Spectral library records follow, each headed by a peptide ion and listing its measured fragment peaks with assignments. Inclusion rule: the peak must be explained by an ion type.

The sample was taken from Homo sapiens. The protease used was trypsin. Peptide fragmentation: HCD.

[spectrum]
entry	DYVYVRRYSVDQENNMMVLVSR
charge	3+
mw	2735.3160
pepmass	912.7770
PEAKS
136.075,2% = immonium Y
175.118,8% = y1
251.102,9% = a2
262.151,7% = y2
279.097,8% = b2
361.218,4% = y3
378.165,4% = b3
474.304,6% = y4
476.752,2% = b7²⁺
573.370,6% = y5
651.332,11% = b10²⁺
700.337,5% = b11-NH3²⁺
704.411,8% = y6
708.847,100% = b11²⁺
874.435,45% = y21³⁺
906.777,9% = precursor-H2O³⁺
907.107,28% = precursor-NH3³⁺
951.448,4% = b15²⁺
1063.537,9% = y9
1082.485,4% = b17²⁺
1132.018,6% = b18²⁺
1171.559,6% = y19-NH3²⁺
1188.543,4% = b19²⁺
1189.052,7% = b19²⁺ isotope
1238.083,5% = b20²⁺
1281.611,5% = b21²⁺
1284.631,4% = b10-NH3
1320.637,42% = y11
Probability correct: 99%

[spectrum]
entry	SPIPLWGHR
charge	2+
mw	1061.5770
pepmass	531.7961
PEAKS
157.097,23% = a2
158.092,3% = y1-NH3
159.091,3% = immonium W
175.119,17% = y1
183.149,14% = PI-CO internal
185.092,28% = b2
195.087,3% = GH internal
211.144,5% = PI internal
270.181,2% = a3
280.165,4% = b3-H2O
295.151,2% = y2-NH3
298.176,5% = b3
312.177,2% = y2
352.173,4% = y3-NH3
369.199,7% = y3
383.211,7% = y6²⁺
454.245,2% = PLWG internal
538.251,4% = y4-NH3
555.278,21% = y4
591.302,3% = PLWGH internal
668.363,11% = y5
748.388,9% = y6-NH3
765.415,100% = y6
878.499,9% = y7
Probability correct: 99%

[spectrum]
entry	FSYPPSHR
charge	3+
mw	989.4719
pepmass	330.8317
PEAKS
110.072,2% = immonium H
120.081,100% = immonium F
136.076,25% = immonium Y
156.593,1% = y2²⁺
158.093,1% = y1-NH3
175.119,18% = y1
191.103,1% = y3-H2O²⁺
195.113,1% = PP internal
207.113,15% = a2
217.098,1% = b2-H2O
223.108,38% = SY-CO internal
225.097,2% = SH internal
233.129,8% = YP-CO internal
235.108,4% = b2
239.629,1% = y4-H2O²⁺
248.635,14% = y4²⁺
251.103,4% = SY internal
261.123,2% = YP internal
288.156,6% = y5-H2O²⁺
295.152,1% = y2-NH3
297.162,60% = y5²⁺
312.178,4% = y2
380.161,1% = b3-H2O
381.200,1% = y3-H2O
399.210,13% = y3
419.204,4% = PPSH internal
478.255,6% = y4-H2O
479.240,3% = y4-NH3
496.264,76% = y4
575.306,3% = y5-H2O
593.317,33% = y5
Probability correct: 99%

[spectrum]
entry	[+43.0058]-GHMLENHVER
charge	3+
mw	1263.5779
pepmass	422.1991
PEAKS
102.055,7% = immonium E
104.053,8% = immonium M
110.072,100% = immonium H
175.119,24% = y1
210.099,12% = a2
217.137,19% = ML-CO internal
238.093,30% = b2
245.132,4% = ML internal
269.107,4% = HM internal
270.648,16% = y4²⁺
304.161,25% = y2
319.156,4% = y5-NH3²⁺
327.669,6% = y5²⁺
341.138,3% = a3
369.133,16% = b3
383.182,11% = y6-H2O²⁺
386.203,6% = y3-NH3
388.857,12% = y9³⁺
392.191,7% = y6²⁺
403.230,43% = y3
416.524,9% = precursor-NH3³⁺
440.220,6% = y7-NH3²⁺
448.733,8% = y7²⁺
482.217,9% = b4
505.740,5% = y8-NH3²⁺
514.251,12% = y8²⁺
540.289,14% = y4
611.260,5% = b5
654.333,12% = y5
725.302,5% = b6
765.365,2% = y6-H2O
766.350,6% = y6-NH3
783.373,18% = y6
896.460,6% = y7
Probability correct: 99%

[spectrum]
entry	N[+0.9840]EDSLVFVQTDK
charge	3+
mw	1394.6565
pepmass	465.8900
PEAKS
120.081,100% = immonium F
129.102,28% = y1-H2O
130.086,17% = y1-NH3
147.113,32% = y1
201.123,5% = SL internal
217.081,10% = a2
245.077,8% = b2
262.139,8% = y2
345.140,5% = QTD internal
360.104,13% = b3
363.186,12% = y3
429.124,12% = b4-H2O
447.136,9% = b4
473.236,12% = y4-H2O
474.217,14% = y4-NH3
491.246,22% = y4
532.225,6% = a5
542.209,14% = b5-H2O
560.219,7% = b5
590.314,23% = y5
659.289,5% = b6
698.335,5% = precursor²⁺
737.382,25% = y6
1395.660,5% = precursor
Probability correct: 90%